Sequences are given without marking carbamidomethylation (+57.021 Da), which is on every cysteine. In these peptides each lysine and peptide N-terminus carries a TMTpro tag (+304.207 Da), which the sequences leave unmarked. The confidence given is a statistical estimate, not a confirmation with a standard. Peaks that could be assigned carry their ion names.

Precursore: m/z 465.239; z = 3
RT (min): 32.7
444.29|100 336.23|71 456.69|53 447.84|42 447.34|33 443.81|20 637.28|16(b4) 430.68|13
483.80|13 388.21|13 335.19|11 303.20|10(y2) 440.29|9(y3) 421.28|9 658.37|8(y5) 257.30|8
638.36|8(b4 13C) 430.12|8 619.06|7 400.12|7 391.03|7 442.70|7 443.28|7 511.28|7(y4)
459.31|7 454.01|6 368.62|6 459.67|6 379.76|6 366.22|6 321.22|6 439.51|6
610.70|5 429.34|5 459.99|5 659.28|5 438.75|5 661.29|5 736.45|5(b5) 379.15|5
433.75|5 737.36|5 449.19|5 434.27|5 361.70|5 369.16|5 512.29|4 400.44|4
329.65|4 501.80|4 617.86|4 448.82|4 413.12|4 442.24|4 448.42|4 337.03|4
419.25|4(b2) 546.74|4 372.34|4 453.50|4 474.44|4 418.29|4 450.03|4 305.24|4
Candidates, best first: {"GGSMVM(+15.99)AHQR": "secure"}
Modifications: oxidation on M6
Elemental formula: C50[13C]7H97N17[15N]2O17S2
Monoisotopic mass: 1392.6927 Da
Explained intensity: 10%
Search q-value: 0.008
Taxon: Streptomyces formicae
Precursor neutral mass: 1392.695 Da
Residues whose order the peaks leave open: G1-G2, S3-M4, Q9-R10

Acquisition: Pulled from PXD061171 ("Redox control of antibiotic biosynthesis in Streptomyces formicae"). Species sampled: Streptomyces formicae. The sample: material: whole-cell biomass; medium: SFM agar; time: 5 days growth. Peptides were produced with trypsin as the protease. Precursors were fragmented using CID; instrument: Orbitrap Eclipse. Low-resolution MS/MS; allow 0.5 m/z on fragment masses.